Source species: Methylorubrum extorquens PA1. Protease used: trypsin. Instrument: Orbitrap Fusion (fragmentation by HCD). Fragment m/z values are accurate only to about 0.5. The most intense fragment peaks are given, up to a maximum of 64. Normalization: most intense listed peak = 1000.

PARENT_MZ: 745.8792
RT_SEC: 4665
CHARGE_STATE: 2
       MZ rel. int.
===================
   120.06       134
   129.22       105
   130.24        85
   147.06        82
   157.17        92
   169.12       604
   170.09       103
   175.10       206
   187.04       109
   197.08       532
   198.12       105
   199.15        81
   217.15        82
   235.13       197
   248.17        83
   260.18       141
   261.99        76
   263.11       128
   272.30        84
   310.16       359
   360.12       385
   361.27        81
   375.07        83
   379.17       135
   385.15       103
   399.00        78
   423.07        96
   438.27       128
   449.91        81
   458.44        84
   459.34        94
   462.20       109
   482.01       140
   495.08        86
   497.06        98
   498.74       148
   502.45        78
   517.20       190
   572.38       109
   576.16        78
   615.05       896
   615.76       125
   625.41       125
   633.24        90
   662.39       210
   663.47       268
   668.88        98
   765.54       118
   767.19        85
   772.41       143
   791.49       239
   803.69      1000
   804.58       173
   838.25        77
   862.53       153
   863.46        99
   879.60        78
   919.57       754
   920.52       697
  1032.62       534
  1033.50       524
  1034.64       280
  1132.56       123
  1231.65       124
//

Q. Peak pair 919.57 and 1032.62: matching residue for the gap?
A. Observed difference: 113.05. Matching residue: leucine or isoleucine (L/I). Residue mass: 113.08.

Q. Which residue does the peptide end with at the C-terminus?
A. R = arginine.

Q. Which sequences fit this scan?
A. DFPVLGAESLEASR
Conf.: 99%

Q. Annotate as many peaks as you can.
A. 615.05 y12^2 | 919.57 y9 | 1032.62 y10 | 360.12 b3 | 791.49 y7 | 662.39 y6 | 175.10 y1 | 235.13 a2 | 862.53 y8 | 120.06 F immonium | 263.11 b2 | 462.20 y4 | 572.38 b5 | 863.46 y8+i | 459.34 b4 | 157.17 y1-H2O | 361.27 b3+i

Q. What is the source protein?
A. Putative periplasmic oxidoreductase thioredoxin domain (TK0001_1895, A0A2N9AMB3), residues 143 to 156 (shared; other genes: 1).

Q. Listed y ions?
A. y1, y4, y6, y7, y8, y9, y10 and y12.

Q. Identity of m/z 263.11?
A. m/z 263.11 is labelled b2, which refers to the first 2 residues (DF), charge 1+.

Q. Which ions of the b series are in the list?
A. b2, b3, b4 and b5.